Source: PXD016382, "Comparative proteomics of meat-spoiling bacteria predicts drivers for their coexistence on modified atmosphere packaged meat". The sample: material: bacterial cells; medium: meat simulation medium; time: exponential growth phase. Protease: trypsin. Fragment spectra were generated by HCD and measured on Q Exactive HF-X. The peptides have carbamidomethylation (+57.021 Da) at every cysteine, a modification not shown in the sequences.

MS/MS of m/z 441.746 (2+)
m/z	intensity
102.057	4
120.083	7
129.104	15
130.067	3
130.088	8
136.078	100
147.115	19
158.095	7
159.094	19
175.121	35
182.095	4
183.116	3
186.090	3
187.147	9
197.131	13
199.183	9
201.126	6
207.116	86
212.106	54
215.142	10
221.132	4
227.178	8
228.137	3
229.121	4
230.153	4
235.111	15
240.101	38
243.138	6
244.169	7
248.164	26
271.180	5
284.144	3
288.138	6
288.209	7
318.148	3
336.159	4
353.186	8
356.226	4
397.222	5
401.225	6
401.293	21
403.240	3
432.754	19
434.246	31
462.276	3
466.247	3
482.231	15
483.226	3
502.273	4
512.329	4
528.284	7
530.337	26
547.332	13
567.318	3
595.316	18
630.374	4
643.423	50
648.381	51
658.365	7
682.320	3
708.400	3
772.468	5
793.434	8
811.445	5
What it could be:
* AYTLWTK | 99%
PTMs: none | Explained intensity: 52% | Bonds covered: 6 of 6 | Neutral mass: 881.477 Da | Specificity: one end was not made by the enzyme | Order not fixed by the main ion series: none
Fragment assignments:
y(1)	147.115
y(2)	248.164
y(3)	434.246
y(4)	547.332
y(5)	648.381
y(6)	811.445
b(2)	235.111
b(3)	336.159
y(1)-18	129.104
y(1)-17	130.088
y(2)-18	230.153
y(5)-18	630.374
y(6)-18	793.434
y(6)-18^2	397.222
b(3)-18	318.148
a(2)	207.116
int. TL-28	187.147
int. TL-18	197.131
int. TL	215.142
int. WT	288.138
int. TLW	401.225
int. TLWT	502.273
immonium Y	136.078
immonium W	159.094